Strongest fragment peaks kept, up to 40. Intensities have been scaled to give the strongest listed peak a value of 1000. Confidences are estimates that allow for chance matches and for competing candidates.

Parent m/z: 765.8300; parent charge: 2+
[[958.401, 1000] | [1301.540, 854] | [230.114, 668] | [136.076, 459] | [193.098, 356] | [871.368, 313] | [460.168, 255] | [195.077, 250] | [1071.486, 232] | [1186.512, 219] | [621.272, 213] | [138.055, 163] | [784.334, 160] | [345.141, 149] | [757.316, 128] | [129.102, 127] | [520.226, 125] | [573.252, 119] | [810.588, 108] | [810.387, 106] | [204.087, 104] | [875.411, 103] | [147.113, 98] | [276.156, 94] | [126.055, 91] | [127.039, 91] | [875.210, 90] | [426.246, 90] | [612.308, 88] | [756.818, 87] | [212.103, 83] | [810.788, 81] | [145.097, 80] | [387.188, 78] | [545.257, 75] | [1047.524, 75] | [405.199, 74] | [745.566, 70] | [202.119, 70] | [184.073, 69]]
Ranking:
  TQDDISSYTDEEK: confident
Chemical formula: C62H95N15O30; Calculated mass: 1529.6369 Da; Precursor mass error: +5.6 ppm; Share of listed intensity explained: 74%; Bonds covered: 11 of 12; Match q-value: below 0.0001; Neutral mass: 1529.645 Da
Fragment matches: y1 (147.113) | y2 (276.156) | y3 (405.199) | y4 (520.226) | y5 (621.272) | y6 (784.334) | y7 (871.368) | y8 (958.401) | y9 (1071.486) | y10 (1186.512) | y11 (1301.540) | b2 (230.114) | b3 (345.141) | b4 (460.168) | b5 (573.252) | y1-H2O (129.102) | y3-H2O (387.188) | b2-H2O (212.103) | a2 (202.119) | a5 (545.257) | p-H2O²⁺ (756.818) | p-NH3²⁺ (757.316) | immonium Y (136.076)

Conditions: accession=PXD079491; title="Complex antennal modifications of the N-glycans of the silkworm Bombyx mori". Origin (species): Bombyx mori. Sample details: extract: HILIC glycopeptide enrichment, trypsin in-solution digest. The proteins were cleaved with trypsin. The measurements used Q Exactive HF as the mass spectrometer and HCD for fragmentation.